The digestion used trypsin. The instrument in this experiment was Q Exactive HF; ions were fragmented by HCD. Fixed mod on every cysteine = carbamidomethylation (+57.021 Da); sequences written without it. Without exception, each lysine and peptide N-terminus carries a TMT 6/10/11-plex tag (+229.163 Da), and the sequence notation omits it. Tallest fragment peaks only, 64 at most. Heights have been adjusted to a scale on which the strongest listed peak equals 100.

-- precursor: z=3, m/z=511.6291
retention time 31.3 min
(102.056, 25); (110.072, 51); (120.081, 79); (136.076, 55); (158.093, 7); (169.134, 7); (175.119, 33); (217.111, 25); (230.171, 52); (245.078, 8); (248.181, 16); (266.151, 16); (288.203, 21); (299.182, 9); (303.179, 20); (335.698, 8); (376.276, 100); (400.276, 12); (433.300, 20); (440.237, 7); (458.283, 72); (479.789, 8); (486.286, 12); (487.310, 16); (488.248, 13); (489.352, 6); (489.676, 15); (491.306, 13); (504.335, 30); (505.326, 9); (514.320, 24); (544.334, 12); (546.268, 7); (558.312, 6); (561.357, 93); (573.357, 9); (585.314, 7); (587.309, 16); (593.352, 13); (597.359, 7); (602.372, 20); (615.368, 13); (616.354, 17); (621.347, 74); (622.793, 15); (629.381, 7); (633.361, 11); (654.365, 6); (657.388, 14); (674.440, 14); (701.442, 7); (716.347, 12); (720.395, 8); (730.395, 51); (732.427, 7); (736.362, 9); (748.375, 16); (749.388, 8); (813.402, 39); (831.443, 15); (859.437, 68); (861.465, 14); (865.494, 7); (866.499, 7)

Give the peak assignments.
E immonium 102.06; cleaved tag 230.17; y1+ 376.28; b2+ 400.28; y2-NH3+ 487.31; y2+ 504.34; b3+ 514.32; y3-NH3+ 544.33; y3+ 561.36; b4-H2O+ 597.36; b4+ 615.37; y4+ 674.44; b5+ 730.40; a6+ 831.44; b6+ 859.44

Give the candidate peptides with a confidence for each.
GLNTDELGQK, confident

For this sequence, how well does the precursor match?
The calculated m/z equals 511.6277; accordingly, the error equals +2.8 ppm.